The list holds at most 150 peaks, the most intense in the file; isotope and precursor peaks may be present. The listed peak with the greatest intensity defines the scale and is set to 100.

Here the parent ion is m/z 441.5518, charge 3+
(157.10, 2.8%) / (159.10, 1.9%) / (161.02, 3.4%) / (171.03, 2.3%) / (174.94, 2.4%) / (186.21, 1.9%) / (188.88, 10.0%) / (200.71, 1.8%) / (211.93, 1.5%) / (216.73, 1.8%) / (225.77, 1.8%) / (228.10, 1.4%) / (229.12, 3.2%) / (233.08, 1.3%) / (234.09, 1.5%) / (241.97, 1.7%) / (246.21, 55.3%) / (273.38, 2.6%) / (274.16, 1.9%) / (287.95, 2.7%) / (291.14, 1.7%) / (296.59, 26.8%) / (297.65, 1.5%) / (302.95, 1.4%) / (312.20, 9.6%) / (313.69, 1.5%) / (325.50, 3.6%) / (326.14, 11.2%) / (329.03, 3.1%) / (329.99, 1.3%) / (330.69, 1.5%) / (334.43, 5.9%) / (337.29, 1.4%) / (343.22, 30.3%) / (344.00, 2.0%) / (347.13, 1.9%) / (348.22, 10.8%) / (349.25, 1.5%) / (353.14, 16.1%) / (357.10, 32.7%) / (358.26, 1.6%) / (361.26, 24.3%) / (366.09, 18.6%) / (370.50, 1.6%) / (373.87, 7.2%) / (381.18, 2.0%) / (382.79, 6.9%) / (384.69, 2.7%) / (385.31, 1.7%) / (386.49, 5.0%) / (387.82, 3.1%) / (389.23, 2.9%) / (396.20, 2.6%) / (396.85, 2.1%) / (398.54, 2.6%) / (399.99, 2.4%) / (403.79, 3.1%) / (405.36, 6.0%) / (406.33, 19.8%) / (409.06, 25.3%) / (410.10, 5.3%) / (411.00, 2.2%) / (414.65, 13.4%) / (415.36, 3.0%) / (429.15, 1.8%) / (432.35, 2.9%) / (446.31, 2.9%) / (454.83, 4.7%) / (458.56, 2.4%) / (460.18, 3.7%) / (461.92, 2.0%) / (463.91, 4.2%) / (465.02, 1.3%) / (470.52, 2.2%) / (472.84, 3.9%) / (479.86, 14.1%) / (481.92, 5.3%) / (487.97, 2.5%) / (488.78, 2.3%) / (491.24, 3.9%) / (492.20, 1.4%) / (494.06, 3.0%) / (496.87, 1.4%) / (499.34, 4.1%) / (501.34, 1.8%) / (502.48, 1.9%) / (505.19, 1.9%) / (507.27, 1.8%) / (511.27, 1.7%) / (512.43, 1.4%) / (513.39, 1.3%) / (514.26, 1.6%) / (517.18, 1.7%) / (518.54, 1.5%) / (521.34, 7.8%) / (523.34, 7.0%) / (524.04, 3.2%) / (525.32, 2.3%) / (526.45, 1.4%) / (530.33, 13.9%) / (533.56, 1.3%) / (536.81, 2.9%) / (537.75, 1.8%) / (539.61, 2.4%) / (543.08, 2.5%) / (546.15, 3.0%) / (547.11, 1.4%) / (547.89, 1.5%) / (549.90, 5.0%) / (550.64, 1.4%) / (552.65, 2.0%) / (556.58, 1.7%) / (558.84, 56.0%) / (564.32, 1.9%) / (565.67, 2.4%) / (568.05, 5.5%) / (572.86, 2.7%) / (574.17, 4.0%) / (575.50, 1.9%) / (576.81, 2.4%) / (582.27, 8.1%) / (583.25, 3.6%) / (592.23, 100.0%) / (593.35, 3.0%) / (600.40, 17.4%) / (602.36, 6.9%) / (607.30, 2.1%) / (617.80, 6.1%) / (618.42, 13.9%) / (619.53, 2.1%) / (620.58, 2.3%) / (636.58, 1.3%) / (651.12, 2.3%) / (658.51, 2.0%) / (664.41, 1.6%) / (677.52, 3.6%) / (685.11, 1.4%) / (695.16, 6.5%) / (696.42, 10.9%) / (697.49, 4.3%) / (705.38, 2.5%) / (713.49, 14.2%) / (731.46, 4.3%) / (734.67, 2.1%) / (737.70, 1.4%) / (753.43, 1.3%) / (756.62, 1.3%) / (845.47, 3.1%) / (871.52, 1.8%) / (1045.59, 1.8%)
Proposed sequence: TSASIGTLC(cam)ADAR
ID confidence: almost certain
Modified residues: carbamidomethylation on C9; Elemental formula: C52H91N17O21S; Theoretical neutral mass: 1321.6296 Da; Mass error: +3.0 ppm; Explained intensity: 50%; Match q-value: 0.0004; Species: Bos taurus; Precursor neutral mass: 1321.634 Da; Stretches of unproven order: T1-I5, G6-T7, C9-A10, A12-R13
Peak assignments: 246.21 = y2+, 296.59 = y5++, 343.22 = y3-H2O+, 353.14 = y6++, 357.10 = b8-H2O++, 361.26 = y3+, 366.09 = b8++, 460.18 = b5+, 479.86 = y9-H2O++, 530.33 = b11-H2O++, 558.84 = y11-H2O++, 592.23 = y5+, 593.35 = y5+ isotope, 600.40 = b7-H2O+, 618.42 = b7+, 619.53 = b7+ isotope, 705.38 = y6+, 713.49 = b8-H2O+, 731.46 = b8+

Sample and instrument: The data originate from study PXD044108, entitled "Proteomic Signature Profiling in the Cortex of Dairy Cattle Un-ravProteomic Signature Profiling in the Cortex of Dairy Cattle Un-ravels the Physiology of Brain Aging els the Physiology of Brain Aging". Source species: Bos taurus. The proteins underwent trypsin digestion. Acquisition: CID on LTQ Orbitrap. Fragments were measured at unit resolution, so match them within 0.5 m/z.